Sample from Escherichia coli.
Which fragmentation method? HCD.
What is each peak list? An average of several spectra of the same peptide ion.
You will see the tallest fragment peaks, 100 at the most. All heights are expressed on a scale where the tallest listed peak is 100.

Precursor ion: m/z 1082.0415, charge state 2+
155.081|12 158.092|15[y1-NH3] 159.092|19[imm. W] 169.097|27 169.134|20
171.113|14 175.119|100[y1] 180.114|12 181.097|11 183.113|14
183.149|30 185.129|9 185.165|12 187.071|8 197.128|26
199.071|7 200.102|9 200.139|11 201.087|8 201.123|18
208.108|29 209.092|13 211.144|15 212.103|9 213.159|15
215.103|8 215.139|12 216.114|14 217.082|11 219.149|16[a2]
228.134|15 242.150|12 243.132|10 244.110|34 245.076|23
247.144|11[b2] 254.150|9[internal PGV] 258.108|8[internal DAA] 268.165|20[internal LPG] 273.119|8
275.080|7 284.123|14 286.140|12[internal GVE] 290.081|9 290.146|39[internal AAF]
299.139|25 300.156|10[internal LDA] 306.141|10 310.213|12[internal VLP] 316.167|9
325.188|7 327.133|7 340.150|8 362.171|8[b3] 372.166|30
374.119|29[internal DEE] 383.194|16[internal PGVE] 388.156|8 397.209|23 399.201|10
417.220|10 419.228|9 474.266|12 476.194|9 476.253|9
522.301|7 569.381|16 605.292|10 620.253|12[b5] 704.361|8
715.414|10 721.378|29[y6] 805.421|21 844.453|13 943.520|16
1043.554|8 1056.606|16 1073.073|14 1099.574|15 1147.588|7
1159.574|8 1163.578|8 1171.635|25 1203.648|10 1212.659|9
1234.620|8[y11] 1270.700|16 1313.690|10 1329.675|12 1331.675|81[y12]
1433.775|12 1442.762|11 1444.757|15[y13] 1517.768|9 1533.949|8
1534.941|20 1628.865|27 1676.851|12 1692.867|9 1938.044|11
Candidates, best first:
1. FVDEEVLPGVELDAAAFWR (90%)
PTMs: none
Elemental formula: C101H147N23O30
Calculated monoisotopic mass: 2162.0684 Da
Explained intensity: 30%
Order taken from the database: F1-V2, G9-D13, A14-W18